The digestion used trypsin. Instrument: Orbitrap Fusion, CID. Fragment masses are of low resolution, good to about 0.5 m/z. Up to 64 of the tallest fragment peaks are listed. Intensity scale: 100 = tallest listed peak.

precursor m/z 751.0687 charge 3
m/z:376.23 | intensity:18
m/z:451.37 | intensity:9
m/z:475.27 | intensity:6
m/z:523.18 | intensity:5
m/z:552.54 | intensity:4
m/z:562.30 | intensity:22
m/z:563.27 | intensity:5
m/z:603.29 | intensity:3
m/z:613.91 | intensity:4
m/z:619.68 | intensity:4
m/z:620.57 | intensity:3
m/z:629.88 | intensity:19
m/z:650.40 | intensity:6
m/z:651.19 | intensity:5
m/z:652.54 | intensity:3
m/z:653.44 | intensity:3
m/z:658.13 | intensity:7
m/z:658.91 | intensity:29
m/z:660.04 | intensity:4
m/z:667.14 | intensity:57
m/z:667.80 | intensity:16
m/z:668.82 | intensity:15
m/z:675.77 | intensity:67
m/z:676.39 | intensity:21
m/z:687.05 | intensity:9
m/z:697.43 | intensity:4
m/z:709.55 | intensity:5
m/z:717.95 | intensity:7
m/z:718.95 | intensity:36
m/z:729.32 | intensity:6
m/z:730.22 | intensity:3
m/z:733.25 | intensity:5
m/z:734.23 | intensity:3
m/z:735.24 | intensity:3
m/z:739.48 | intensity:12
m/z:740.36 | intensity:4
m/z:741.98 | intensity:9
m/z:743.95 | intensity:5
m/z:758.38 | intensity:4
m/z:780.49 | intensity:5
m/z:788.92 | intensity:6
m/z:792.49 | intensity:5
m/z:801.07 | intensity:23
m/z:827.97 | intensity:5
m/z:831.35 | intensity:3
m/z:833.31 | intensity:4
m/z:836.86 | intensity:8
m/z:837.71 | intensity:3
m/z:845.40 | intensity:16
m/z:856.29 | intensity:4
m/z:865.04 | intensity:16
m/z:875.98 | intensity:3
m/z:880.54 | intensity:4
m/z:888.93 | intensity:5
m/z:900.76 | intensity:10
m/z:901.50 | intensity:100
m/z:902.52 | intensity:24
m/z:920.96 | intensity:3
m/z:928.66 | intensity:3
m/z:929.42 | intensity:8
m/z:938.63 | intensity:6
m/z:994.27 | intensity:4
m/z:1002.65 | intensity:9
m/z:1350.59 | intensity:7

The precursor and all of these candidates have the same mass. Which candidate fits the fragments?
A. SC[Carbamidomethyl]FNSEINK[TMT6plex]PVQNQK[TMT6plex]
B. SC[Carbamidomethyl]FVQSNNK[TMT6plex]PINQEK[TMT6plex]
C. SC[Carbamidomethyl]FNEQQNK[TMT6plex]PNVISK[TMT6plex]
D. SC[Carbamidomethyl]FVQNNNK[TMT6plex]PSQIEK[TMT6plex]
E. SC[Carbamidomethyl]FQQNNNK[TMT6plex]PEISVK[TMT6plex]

It's E: SC[Carbamidomethyl]FQQNNNK[TMT6plex]PEISVK[TMT6plex]. Match counts for b and y ions: 6 for A, 6 for B, 7 for C, 7 for D and 20 for E.

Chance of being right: 0.99
Interpreted peaks: y6 = 901.50; b9++ = 675.77; b9-H2O++ or b9-NH3++ = 667.14; y6 iso1 = 902.52; y10++ = 801.07; y3 = 562.30; y7++ = 629.88; y1 = 376.23; y11++ = 865.04; b12++ = 845.40; y6++ = 451.37; y8++ = 687.05; y13++ = 1002.65; b12-NH3++ or b12-H2O++ = 836.86; b14-H2O++ or y12++ = 929.42; b9 = 1350.59; b11++ = 788.92; y2 = 475.27; b14++ = 938.63; b4 = 523.18; y9++ = 743.95; y3 iso1 = 563.27; b13++ = 888.93